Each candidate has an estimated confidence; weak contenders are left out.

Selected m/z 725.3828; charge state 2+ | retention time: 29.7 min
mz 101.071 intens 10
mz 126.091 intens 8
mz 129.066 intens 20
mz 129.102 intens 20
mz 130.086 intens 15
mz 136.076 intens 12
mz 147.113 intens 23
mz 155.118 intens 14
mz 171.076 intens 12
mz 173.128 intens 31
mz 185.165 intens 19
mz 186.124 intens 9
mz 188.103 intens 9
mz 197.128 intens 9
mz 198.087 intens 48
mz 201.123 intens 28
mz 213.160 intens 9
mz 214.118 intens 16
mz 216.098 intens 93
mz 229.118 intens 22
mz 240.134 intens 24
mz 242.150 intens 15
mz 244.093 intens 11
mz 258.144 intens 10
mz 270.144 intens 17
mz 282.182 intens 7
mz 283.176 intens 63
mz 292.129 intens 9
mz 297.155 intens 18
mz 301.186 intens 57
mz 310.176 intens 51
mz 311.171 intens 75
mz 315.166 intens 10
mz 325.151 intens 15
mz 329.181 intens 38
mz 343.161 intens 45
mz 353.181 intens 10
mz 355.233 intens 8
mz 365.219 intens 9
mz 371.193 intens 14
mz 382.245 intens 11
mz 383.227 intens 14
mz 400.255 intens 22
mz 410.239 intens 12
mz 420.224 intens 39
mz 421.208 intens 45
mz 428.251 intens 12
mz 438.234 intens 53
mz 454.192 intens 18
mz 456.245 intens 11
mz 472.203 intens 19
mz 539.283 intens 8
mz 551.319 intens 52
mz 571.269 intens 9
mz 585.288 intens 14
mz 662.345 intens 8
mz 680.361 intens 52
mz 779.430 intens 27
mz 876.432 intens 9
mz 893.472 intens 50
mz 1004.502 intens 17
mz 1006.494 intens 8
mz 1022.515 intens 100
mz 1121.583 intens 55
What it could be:
- AGSLVENVEIQYK - 0.99
Mods: none; Chemical formula: C64H104N16O22; Theoretical neutral mass: 1448.7511 Da; Precursor error: -0.0 ppm; Share of listed intensity explained: 84%; Backbone bonds with an ion: 11 of 12; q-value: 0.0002; Taxon: Drosophila melanogaster; Stretches of unproven order: A1-G2
Interpreted peaks: 147.113 y1+, 310.176 y2+, 438.234 y3+, 551.319 y4+, 680.361 y5+, 779.430 y6+, 893.472 y7+, 1022.515 y8+, 1121.583 y9+, 129.066 b2+, 216.098 b3+, 329.181 b4+, 428.251 b5+, 129.102 y1-H2O+, 130.086 y1-NH3+, 420.224 y3-H2O+, 421.208 y3-NH3+, 662.345 y5-H2O+, 1004.502 y8-H2O+, 198.087 b3-H2O+, 311.171 b4-H2O+, 410.239 b5-H2O+, 539.283 b6-H2O+, 101.071 a2+, 188.103 a3+, 301.186 a4+, 400.255 a5+, 173.128 internal SL-CO, 185.165 internal LV-CO, 186.124 internal NV-CO, 201.123 internal SL, 213.160 internal LV, 214.118 internal NV, 229.118 internal VE, 240.134 internal GSL-H2O, 242.150 internal IQ, 244.093 internal EN, 258.144 internal GSL, 292.129 internal QY, 325.151 internal VEN-H2O, 343.161 internal VEN, 353.181 internal EIQ-H2O, 371.193 internal EIQ, 456.245 internal LVEN, 472.203 internal ENVE, 136.076 immonium Y

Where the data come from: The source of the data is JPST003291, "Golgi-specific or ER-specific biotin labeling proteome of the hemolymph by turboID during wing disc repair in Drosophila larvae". Sample: Drosophila melanogaster. Experimental condition: material: larval hemolymph; genotype: fat body Mgat2-V5-TurboID (Golgi-targeted); treatment: wing disc ablation. The proteins were cleaved with trypsin. These are HCD spectra acquired on Q Exactive.